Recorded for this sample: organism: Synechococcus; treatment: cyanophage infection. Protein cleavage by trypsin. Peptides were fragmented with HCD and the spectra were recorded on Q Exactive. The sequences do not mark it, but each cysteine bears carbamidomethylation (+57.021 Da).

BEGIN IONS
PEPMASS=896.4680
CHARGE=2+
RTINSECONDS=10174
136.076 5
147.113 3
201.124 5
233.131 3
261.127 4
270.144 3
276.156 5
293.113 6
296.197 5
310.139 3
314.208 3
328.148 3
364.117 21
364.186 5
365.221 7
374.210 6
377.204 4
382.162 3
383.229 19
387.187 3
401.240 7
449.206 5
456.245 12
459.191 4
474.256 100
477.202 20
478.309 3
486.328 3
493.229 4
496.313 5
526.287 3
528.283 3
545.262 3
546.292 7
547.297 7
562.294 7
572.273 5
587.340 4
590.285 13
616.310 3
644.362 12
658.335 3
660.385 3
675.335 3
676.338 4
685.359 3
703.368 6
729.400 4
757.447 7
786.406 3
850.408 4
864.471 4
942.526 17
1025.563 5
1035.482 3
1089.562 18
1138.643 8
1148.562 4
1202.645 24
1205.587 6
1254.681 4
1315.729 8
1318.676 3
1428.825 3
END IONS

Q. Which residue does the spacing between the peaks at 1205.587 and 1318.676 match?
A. The spacing comes out at 113.089. That corresponds to leucine or isoleucine (L/I), residue mass 113.084.

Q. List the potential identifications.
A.
#1 SEM[Oxidation]LLLM[Oxidation]GQLGIPTEK: very strong, 99%

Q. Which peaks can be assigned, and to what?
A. y4 (474.256) | y11 (1202.645) | b3 (364.117) | b4 (477.202) | y10 (1089.562) | y9 (942.526) | b5 (590.285) | y6 (644.362) | y4-H2O (456.245) | y11-CH4SO (1138.643) | y12 (1315.729) | y7 (757.447) | a5 (562.294) | b6 (703.368) | M[Oxidation]LL internal (374.210) | b11 (1205.587) | y2 (276.156) | y10-CH4SO (1025.563) | b5-H2O (572.273) | a4 (449.206) | y5 (587.340) | y3 (377.204) | M[Oxidation]L internal (261.127) | b7 (850.408) | b10 (1148.562) | b12-CH4SO (1254.681) | b4-H2O (459.191) | parent-CH4SO²⁺ (864.471) | b12 (1318.676) | y1 (147.113) | b5-CH4SO (526.287) | y13 (1428.825) | PTE-H2O internal (310.139) | b6-H2O (685.359) | b9 (1035.482) | M[Oxidation]L-CO internal (233.131) | PTE internal (328.148) | b7-CH4SO (786.406)